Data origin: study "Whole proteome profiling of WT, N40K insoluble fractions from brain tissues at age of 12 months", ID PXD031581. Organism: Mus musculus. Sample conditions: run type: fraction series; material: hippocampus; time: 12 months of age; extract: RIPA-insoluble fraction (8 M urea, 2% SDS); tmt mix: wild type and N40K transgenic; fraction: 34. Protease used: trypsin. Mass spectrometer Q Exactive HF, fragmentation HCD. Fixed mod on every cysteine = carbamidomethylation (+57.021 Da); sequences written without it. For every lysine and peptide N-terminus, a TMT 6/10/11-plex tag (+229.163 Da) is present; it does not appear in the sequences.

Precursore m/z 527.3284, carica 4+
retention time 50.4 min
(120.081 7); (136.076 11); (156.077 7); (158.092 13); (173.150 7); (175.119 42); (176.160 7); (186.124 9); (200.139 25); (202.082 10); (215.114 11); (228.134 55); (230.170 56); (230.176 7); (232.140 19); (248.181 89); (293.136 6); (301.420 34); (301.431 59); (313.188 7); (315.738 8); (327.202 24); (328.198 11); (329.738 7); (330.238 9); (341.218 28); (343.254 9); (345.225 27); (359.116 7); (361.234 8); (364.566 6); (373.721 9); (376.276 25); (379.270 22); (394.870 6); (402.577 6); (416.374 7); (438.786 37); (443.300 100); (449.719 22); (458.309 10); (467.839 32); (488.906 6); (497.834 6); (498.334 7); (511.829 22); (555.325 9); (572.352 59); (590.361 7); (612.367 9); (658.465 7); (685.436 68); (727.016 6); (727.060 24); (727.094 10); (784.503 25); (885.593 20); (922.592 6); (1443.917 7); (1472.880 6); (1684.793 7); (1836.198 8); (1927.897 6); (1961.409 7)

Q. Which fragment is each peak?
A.
- 175.12: y1
- 232.14: y2
- 345.23: y3
- 458.31: y4
- 572.35: y5
- 685.44: y6
- 784.50: y7
- 658.47: b2
- 329.74: b2 2+
- 379.27: b3 2+
- 885.59: b4
- 443.30: b4 2+
- 511.83: b5 2+
- 612.37: b7 2+
- 158.09: y1-NH3
- 215.11: y2-NH3
- 328.20: y3-NH3
- 555.33: y5-NH3
- 313.19: NVV internal
- 327.20: VIN internal
- 341.22: INL internal
- 230.17: intact tag

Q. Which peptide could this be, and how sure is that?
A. KAVQHSNVVINLIGR - very high, 99%

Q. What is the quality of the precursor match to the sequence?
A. Error +0.3 ppm vs. calculated m/z 527.3282.

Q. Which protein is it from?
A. NADH dehydrogenase [ubiquinone] 1 alpha subcomplex subunit 9, mitochondrial (Ndufa9, Q9DC69), residues 118 to 132.